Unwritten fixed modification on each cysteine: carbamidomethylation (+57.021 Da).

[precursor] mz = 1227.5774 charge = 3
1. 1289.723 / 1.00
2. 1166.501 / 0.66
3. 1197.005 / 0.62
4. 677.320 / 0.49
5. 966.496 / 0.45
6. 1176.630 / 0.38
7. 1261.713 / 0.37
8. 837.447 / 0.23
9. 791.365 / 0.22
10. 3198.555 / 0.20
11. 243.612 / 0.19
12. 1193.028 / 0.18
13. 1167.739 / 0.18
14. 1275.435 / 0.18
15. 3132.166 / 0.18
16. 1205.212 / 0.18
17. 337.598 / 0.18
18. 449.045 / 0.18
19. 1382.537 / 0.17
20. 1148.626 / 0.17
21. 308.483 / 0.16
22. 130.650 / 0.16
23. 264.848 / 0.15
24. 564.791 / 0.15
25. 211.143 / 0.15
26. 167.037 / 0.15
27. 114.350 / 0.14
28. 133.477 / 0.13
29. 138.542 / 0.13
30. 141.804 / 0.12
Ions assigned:
y5	677.320
y6 +N	791.365
y9 +PDY	1166.501
b7	837.447
b8 +E	966.496
b10 +PI	1176.630
b11 +I	1289.723
a11	1261.713
int(PI)	211.143
Candidate: NQRPVIEEPIIPEGAQNTGENGGNPDYNPFEER
Certainty: tentative, 60%
Could also be: none

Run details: Sample organism: Actinia fragacea. Sample details: extract: SDT buffer protein extract, trypsin digest. For digestion, trypsin was used. Instrument = Q Exactive HF.